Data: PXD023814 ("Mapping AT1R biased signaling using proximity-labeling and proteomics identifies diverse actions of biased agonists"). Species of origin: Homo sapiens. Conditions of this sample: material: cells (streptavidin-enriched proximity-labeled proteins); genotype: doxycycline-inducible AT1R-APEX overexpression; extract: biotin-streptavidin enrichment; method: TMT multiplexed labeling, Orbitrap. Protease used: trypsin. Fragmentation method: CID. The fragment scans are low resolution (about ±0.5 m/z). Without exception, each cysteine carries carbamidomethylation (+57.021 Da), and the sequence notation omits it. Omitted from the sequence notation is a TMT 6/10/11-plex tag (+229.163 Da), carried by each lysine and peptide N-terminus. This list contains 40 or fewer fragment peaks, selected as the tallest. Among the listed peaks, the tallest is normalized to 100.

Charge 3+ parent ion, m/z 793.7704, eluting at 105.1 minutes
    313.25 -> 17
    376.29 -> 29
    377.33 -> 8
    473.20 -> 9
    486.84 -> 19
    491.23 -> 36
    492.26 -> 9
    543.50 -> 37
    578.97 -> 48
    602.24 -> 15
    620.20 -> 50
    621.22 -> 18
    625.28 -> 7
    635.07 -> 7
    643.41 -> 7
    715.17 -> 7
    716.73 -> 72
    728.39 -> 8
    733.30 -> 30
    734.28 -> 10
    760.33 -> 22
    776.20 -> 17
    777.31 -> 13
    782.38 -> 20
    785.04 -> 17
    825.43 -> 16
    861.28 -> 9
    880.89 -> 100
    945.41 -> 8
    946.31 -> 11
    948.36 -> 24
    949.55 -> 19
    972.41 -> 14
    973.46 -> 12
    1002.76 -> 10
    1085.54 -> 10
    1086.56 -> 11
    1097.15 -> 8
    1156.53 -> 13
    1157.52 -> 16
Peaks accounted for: {"b14^2+": 880.89, "b11^2+": 716.73, "y3": 620.20, "b9^2+": 578.97, "b8^2+": 543.50, "y2": 491.23, "y4": 733.30, "y1": 376.29, "y6": 948.36, "b12^2+": 760.33, "b7^2+": 486.84, "y3 iso1": 621.22, "b4^2+": 313.25, "b6": 825.43, "y3-H2O": 602.24, "b7": 972.41, "b9": 1156.53, "b8": 1085.54, "y4 iso1": 734.28, "b16^2+": 1002.76, "y2 iso1": 492.26, "y2-H2O": 473.20, "y5": 861.28, "y1 iso1": 377.33, "b15^2+": 945.41, "y4-H2O": 715.17, "b4": 625.28}
Possible peptides:
* NPALEAFLAQFSQLEDK (confidence 99%)
Monoisotopic mass: 2378.2888 Da; Share of listed intensity explained: 80%; Backbone bonds with an ion: 11 of 16; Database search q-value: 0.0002; Taxon: Homo sapiens; Order taken from the database: N1-L4, E5-A6, Q10-F11